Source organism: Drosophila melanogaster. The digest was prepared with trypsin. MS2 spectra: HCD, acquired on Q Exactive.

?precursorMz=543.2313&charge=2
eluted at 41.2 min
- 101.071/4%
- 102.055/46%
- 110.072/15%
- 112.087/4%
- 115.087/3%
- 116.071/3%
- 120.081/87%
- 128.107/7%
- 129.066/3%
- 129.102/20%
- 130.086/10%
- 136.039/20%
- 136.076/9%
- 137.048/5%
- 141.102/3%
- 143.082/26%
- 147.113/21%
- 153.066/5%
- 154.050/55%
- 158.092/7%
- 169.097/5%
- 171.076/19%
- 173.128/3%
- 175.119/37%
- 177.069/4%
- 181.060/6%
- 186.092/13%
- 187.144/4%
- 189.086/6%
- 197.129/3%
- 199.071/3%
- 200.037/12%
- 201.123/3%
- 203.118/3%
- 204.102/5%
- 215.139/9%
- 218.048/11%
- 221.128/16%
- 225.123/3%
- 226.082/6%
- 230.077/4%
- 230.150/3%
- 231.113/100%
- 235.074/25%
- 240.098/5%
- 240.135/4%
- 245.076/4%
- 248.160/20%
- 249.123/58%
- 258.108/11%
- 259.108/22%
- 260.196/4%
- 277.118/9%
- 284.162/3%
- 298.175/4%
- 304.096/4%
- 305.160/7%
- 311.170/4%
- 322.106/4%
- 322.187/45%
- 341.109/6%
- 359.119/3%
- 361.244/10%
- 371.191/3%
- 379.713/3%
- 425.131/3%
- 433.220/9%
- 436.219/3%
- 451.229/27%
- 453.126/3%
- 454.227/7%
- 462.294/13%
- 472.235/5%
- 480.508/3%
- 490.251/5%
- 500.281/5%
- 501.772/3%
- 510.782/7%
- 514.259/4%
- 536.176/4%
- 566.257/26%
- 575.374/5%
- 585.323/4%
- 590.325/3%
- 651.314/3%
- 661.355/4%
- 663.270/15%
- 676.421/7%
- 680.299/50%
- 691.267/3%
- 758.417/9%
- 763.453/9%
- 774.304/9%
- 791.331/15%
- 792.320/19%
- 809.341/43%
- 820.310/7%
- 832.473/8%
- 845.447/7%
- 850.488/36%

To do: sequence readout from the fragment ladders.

Precursor m/z 543.2313, charge 2+, neutral mass 1084.448 Da.

y ions in order from the C-terminus, measured from water plus a proton (19.018):
y1 175.119: +156.101 = R
y2 322.187: +147.068 = F
y3 451.229: +129.042 = E
y4 566.257: +115.028 = D
y5 680.299: +114.042 = N
y6 809.341: +129.042 = E
MH+ - last y ion: 276.11 = possibly E + F (order not shown)

Putting the steps together: [276.11 Da]ENDEFR. This is not a full sequence.

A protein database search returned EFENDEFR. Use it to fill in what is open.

276.11 Da is EF, whose residues add up to 276.111.
Peptide mass: 1084.446 Da (calculated).

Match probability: 99%
Marked peaks: 102.055: a1, 112.087: immonium R-NH3, 120.081: immonium F, 158.092: y1-NH3, 175.119: y1, 230.077: int(ND), 245.076: int(DE), 249.123: a2, 259.108: b2-H2O, 277.118: b2, 305.160: y2-NH3, 322.187: y2, 341.109: int(END-H2O), 359.119: int(END), 433.220: y3-H2O, 451.229: y3, 566.257: y4, 663.270: y5-NH3, 680.299: y5, 791.331: y6-H2O, 792.320: y6-NH3, 809.341: y6